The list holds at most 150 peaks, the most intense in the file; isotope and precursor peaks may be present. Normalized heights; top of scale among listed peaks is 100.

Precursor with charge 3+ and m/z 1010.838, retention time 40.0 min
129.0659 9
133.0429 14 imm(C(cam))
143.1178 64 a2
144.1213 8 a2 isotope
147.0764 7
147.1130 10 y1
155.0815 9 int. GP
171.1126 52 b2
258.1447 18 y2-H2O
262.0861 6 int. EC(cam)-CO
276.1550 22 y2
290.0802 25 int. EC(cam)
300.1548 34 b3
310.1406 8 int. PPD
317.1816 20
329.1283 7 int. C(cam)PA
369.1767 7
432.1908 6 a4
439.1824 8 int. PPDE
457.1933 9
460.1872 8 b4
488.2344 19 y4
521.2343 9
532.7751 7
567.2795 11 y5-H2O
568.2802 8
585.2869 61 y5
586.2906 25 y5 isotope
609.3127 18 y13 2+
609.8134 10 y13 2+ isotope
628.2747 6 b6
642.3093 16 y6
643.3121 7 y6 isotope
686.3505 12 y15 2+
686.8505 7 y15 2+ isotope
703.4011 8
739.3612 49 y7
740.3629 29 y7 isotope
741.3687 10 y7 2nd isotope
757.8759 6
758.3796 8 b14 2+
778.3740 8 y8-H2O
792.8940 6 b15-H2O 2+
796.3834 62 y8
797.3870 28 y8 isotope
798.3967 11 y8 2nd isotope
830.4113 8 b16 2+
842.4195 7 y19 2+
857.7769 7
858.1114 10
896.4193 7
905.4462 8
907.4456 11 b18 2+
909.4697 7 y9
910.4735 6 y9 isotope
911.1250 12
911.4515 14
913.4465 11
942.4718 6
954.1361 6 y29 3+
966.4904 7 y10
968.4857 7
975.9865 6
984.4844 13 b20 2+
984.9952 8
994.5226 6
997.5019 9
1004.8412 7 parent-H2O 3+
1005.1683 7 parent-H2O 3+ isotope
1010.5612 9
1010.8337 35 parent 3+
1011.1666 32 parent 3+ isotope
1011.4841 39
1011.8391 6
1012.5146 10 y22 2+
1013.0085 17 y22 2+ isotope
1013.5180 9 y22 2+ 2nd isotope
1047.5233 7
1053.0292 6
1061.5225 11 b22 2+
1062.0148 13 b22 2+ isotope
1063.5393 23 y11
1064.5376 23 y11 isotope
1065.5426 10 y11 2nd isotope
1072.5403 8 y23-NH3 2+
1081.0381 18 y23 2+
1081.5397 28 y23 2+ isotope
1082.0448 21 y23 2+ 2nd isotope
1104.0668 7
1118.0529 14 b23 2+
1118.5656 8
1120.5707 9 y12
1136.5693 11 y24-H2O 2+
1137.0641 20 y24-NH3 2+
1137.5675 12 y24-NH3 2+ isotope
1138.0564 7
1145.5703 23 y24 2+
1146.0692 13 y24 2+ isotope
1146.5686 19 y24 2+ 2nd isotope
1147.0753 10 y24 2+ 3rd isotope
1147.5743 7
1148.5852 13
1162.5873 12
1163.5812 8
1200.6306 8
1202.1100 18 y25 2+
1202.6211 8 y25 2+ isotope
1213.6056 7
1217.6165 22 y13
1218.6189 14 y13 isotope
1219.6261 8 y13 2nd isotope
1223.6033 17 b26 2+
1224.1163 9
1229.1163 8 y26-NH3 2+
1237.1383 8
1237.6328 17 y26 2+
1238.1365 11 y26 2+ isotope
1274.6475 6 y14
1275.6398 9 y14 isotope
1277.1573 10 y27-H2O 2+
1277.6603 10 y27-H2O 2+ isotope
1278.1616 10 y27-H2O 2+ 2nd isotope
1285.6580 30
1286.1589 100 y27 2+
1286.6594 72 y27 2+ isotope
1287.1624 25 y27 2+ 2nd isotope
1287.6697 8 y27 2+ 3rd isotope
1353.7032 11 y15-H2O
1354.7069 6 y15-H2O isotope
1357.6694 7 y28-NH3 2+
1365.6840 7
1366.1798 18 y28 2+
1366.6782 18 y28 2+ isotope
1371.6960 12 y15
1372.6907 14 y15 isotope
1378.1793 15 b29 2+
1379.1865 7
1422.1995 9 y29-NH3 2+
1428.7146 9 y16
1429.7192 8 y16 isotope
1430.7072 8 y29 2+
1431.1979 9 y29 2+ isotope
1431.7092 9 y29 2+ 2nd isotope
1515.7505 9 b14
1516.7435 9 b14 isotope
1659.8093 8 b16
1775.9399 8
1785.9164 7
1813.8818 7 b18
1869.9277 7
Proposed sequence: GLEC(cam)PALQ(deam)HRPSPASGPGPGPGLGPGPPDEK
How sure: 90%
Formula: C131H204N38O43S; Share of listed intensity explained: 80%; Cleavages seen: 25 of 30; From protein: Rho GTPase-activating protein 30 (ARHGAP30, Q7Z6I6); Location: 446-476; Protein's organism: Homo sapiens

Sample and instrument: Sample species: Homo sapiens. The sample: clinical group: histologically normal; time: adult; material: CD4+ T cells; extract: basic reversed-phase peptide fractionation; method: basic reversed-phase fractionation, LTQ Orbitrap Elite; fraction: 06. The peptides come from proteins digested with trypsin. Acquired with HCD fragmentation.